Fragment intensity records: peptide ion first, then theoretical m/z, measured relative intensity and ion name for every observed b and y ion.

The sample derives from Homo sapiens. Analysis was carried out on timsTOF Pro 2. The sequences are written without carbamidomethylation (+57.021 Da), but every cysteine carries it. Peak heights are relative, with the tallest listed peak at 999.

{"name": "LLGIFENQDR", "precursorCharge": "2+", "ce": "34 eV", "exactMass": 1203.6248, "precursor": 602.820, "MZ": [532.247,284.197,290.146,978.464,661.290,227.175,808.358,921.442], "intensity": [999,579,533,446,420,386,366,300], "annotation": ["y(4)","b(3)","y(2)","y(8)","y(5)","b(2)","y(6)","y(7)"]}

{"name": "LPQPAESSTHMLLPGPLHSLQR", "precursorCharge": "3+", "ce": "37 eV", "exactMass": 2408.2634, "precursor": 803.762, "MZ": [559.327,503.294,524.757,425.748,1036.041,749.919,502.785,703.361,1004.564,987.515,850.489,1405.714,907.511,1048.506,646.819], "intensity": [999,843,822,812,765,661,603,552,437,390,328,307,286,229,135], "annotation": ["y(10) 2+","y(4)","b(10) 2+","y(7) 2+","y(19) 2+","y(13) 2+","y(9) 2+","b(13) 2+","y(9)","y(18) 2+","y(7)","b(13)","y(8)","b(10)","b(12) 2+"]}

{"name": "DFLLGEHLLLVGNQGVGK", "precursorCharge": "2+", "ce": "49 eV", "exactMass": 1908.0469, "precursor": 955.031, "MZ": [376.187,546.292,675.335,1250.714,812.394,1151.646,758.416,925.478,602.326,1097.668,871.500,1606.859,360.224,984.584,659.347], "intensity": [999,794,794,761,729,688,655,598,549,450,434,377,319,279,82], "annotation": ["b(3)","b(5)","b(6)","b(11)","b(7)","b(10)","y(8)","b(8)","y(6)","y(11)","y(9)","b(15)","y(4)","y(10)","y(7)"]}

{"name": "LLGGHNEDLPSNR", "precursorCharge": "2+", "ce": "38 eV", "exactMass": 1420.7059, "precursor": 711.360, "MZ": [586.331,944.443,376.194,830.400,721.363,701.358,478.277,1195.545,1081.502,949.474,473.247,1308.629,836.390], "intensity": [999,919,820,808,801,660,604,537,530,419,345,259,142], "annotation": ["y(5)","y(8)","y(3)","y(7)","b(7)","y(6)","b(5)","y(11)","y(9)","b(9)","y(4)","y(12)","b(8)"]}

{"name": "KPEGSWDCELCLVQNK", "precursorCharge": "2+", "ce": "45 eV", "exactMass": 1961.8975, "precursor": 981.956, "MZ": [685.330,488.283,1003.524,800.357,874.482,389.214,761.397,1362.545], "intensity": [999,886,846,709,693,532,508,379], "annotation": ["b(6)","y(4)","y(8)","b(7)","y(7)","y(3)","y(6)","b(11)"]}

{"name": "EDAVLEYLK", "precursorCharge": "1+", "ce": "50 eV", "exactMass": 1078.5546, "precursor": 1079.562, "MZ": [657.309,820.372,552.303,528.266,316.114,665.387], "intensity": [999,650,642,412,349,262], "annotation": ["b(6)","b(7)","y(4)","b(5)","b(3)","y(5)"]}

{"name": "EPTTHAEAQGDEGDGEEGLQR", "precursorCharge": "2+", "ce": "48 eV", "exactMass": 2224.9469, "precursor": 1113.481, "MZ": [1261.529,602.326,788.390,766.337,1089.481,1660.704], "intensity": [999,694,652,561,380,355], "annotation": ["y(12)","y(5)","y(7)","b(7)","y(10)","y(16)"]}

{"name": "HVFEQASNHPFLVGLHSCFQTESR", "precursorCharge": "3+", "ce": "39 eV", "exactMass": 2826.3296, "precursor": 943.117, "MZ": [889.438,513.246,753.878,1296.108,647.802,1050.475,1321.595,704.344,1345.643,913.416,838.931,1014.431,641.304,1151.490,1104.526,927.399,799.373], "intensity": [999,697,678,678,643,473,443,439,404,400,380,317,288,278,263,229,44], "annotation": ["y(15) 2+","b(4)","b(13) 2+","y(22) 2+","b(11) 2+","b(9)","y(11)","b(12) 2+","y(23) 2+","b(8)","b(15) 2+","y(8)","b(5)","y(9)","b(19) 2+","y(7)","b(7)"]}

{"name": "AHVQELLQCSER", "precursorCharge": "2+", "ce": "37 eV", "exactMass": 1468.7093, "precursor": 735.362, "MZ": [792.367,308.172,905.451,436.230,679.283,1295.605,678.357,1261.620,565.273,1162.552,209.103,791.441,551.224,391.194,1079.530,1034.494,919.500], "intensity": [999,644,571,486,463,448,424,417,401,378,332,328,316,278,239,185,143], "annotation": ["y(6)","b(3)","y(7)","b(4)","y(5)","b(11)","b(6)","y(10)","b(5)","y(9)","b(2)","b(7)","y(4)","y(3)","b(9)","y(8)","b(8)"]}

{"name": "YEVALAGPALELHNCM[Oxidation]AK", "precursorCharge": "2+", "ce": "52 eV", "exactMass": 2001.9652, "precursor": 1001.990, "MZ": [576.303,1299.618,647.340,293.113,1356.640,1131.529,392.182,525.216], "intensity": [999,912,890,532,521,413,141,141], "annotation": ["b(5)","y(11)","b(6)","b(2)","y(12)","y(9)","b(3)","y(4)"]}

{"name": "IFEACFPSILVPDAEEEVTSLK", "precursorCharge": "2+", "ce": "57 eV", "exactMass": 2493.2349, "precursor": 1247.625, "MZ": [390.202,1217.590,261.160,1005.510,621.270,768.339,1316.658,1429.742], "intensity": [999,643,502,487,404,175,112,58], "annotation": ["b(3)","y(11)","b(2)","y(9)","b(5)","b(6)","y(12)","y(13)"]}